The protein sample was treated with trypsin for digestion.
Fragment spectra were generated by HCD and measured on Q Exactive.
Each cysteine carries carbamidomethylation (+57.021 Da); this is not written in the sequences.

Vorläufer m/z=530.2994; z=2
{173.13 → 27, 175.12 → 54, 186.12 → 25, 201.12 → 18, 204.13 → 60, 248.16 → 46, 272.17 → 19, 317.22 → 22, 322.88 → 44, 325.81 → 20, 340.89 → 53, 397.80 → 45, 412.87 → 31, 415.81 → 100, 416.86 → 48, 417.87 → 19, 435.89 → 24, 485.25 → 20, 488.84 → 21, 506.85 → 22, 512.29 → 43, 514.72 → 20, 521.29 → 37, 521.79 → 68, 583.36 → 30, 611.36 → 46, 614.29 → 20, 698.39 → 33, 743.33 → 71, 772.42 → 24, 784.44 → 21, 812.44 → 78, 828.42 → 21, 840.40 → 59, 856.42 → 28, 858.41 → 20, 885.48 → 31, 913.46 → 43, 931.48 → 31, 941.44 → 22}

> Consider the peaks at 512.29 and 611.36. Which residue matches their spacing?
The gap comes to 99.07. The residue that fits is valine (V), residue mass 99.07.

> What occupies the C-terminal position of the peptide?
K (lysine).

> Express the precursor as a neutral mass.
1058.584 Da, which is the difference m/z − 1.00728 multiplied by 2.

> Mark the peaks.
248.16 y2, 512.29 b4, 521.29 p-H2O^2, 583.36 a5, 611.36 b5, 698.39 b6, 772.42 y7-NH3, 784.44 a7, 812.44 b7

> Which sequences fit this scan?
NRIQVSNTK 0.99

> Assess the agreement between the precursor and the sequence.
We calculate m/z 530.2989, so the error is +0.9 ppm.

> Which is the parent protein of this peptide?
Uncharacterized protein At2g34160 (LOC104237593, A0A1U7XKD4, Nicotiana sylvestris), residues 42 to 50 (other genes whose proteins hold it: 7).

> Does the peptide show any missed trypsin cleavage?
Total missed: 1 (after R2).